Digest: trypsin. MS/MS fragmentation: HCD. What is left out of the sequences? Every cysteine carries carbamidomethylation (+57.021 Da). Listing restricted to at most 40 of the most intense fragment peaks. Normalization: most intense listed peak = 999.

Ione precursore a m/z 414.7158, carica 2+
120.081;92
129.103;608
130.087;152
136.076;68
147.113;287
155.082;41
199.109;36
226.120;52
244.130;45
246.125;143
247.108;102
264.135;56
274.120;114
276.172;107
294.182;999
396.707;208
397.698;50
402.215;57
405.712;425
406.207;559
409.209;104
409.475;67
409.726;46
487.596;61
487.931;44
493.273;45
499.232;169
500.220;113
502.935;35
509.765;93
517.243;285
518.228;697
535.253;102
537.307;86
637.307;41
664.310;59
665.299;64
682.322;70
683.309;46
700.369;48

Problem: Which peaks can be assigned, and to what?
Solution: immonium F = 120.081 | y(1)-H2O = 129.103 | y(1)-NH3 = 130.087 | immonium Y = 136.076 | y(1) = 147.113 | int(KD) = 244.130 | a(2) = 264.135 | b(2)-H2O = 274.120 | y(2)-H2O = 276.172 | y(2) = 294.182 | b(3)-H2O = 402.215 | precursor-H2O++ = 405.712 | precursor-NH3++ = 406.207 | y(3) = 409.209 | b(4)-H2O = 517.243 | b(4)-NH3 = 518.228 | b(4) = 535.253 | y(4) = 537.307 | b(5)-H2O = 664.310 | b(5)-NH3 = 665.299 | b(5) = 682.322 | y(5) = 700.369

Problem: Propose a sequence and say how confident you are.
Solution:
1. QYKDFK, 0.99

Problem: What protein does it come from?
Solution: Protein arginine N-methyltransferase 8 (PRMT8, Q9NR22), residues 230 to 235.

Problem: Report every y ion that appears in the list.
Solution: y1, y2, y3, y4 and y5.

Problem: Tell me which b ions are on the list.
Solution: b4 and b5.